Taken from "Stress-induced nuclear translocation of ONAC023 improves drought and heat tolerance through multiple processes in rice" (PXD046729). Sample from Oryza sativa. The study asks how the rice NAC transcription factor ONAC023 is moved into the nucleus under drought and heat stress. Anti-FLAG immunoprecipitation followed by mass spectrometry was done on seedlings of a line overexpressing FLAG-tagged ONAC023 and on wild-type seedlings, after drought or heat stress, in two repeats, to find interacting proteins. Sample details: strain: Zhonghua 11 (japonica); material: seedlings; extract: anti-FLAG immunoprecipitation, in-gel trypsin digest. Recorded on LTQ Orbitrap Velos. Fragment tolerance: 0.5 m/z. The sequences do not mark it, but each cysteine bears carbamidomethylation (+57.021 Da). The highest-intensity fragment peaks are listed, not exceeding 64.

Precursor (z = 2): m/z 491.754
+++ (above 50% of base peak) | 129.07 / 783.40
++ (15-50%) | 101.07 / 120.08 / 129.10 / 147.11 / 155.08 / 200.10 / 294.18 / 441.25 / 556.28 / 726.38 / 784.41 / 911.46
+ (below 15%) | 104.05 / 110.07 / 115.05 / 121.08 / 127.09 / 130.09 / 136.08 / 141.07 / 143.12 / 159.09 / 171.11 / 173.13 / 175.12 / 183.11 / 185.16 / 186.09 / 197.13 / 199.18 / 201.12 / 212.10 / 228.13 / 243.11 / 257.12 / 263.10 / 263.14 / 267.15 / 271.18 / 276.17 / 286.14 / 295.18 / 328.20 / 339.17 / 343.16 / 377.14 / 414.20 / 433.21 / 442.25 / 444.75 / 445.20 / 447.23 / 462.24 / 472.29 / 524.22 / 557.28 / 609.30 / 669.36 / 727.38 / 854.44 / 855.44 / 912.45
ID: KAVQDLT(ph)K (prob. 0.99)
Calculated monoisotopic mass: 981.4896 Da | Cleavages seen: 6 of 7
Peak assignments:
129.07: y1-H2O
783.40: y6
101.07: a1
556.28: y4
441.25: y3
147.11: y1
784.41: y6 isotope
200.10: b2
854.44: y7
183.11: b2-NH3
557.28: y4 isotope
855.44: y7 isotope
442.25: y3 isotope
271.18: a3
328.20: y2
524.22: b5-H2O